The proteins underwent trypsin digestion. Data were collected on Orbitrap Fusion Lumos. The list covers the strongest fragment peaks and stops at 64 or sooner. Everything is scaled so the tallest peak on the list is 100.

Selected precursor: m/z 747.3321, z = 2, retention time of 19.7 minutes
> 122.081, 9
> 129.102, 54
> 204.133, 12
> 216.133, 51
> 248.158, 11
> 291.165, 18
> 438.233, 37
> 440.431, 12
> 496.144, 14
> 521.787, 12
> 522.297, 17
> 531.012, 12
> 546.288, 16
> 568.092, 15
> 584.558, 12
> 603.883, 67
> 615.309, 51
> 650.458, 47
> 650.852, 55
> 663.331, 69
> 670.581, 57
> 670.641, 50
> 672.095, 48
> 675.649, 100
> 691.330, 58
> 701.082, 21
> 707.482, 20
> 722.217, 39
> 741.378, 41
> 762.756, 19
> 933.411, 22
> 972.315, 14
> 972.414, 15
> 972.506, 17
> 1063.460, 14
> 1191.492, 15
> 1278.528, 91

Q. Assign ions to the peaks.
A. 129.102: y1-H2O; 204.133: y2; 216.133: b2; 291.165: y3; 438.233: y4; 933.411: y8; 1191.492: y10; 1278.528: y11

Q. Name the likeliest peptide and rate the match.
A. {"SKSEENYSMFSGK": "high"}

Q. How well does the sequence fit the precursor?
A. Compared with the calculated m/z (747.3325), the error amounts to -0.5 ppm.

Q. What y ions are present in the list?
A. y2, y3, y4, y8, y10 and y11.